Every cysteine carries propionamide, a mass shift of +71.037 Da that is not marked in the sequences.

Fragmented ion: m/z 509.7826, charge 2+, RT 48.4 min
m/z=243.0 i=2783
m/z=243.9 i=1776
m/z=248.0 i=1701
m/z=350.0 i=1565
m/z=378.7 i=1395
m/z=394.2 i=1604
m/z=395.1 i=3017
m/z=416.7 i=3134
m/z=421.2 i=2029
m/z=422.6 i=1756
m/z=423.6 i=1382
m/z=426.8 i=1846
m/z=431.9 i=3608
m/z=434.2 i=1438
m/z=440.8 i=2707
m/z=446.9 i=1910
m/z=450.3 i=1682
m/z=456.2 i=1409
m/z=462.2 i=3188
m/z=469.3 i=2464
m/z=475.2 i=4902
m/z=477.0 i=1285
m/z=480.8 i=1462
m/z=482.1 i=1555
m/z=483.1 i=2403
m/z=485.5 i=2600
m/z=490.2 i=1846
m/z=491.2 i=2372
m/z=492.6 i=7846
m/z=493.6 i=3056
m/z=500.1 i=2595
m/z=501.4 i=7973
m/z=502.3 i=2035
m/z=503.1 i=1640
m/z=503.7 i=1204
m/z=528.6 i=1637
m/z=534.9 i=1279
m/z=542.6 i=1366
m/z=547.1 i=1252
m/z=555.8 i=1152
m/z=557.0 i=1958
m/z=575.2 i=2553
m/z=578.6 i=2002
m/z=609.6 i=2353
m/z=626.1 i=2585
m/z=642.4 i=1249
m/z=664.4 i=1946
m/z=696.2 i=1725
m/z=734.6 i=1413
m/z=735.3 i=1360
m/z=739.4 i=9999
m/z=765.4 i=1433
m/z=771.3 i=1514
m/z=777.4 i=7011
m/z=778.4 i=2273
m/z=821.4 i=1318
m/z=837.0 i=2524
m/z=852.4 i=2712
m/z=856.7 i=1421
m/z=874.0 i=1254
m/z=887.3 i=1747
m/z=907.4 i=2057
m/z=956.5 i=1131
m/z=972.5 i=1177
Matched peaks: 248.0 -> y2, 431.9 -> y7(2+), 490.2 -> y4, 642.4 -> b6, 734.6 -> y6, 771.3 -> b7
Call: VGQMLLETK
Estimated confidence: 0.90
PTMs: none | Calculated monoisotopic mass: 1017.5529 Da | Mass error: -2.2 ppm | Share of listed intensity explained: 8% | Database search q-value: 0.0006 | Protein match: Insulinase family protein (Defa_23840, A0ABQ0EBC3) | Species: Desulfovibrio falkowii | Order not shown by the fragments: V1-G2, M4-L5, T8-K9

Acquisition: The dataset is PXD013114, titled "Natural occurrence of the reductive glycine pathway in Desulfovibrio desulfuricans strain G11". Sample species: Desulfovibrio falkowii. Experimental condition: strain: G11 (DSM 7057); material: cells; medium: heterotrophic (acetate/H2/CO2/sulphate); time: late exponential phase. The enzyme used for digestion was trypsin. Acquisition: CID on LTQ Orbitrap. Expect fragment mass errors of up to 0.5 m/z.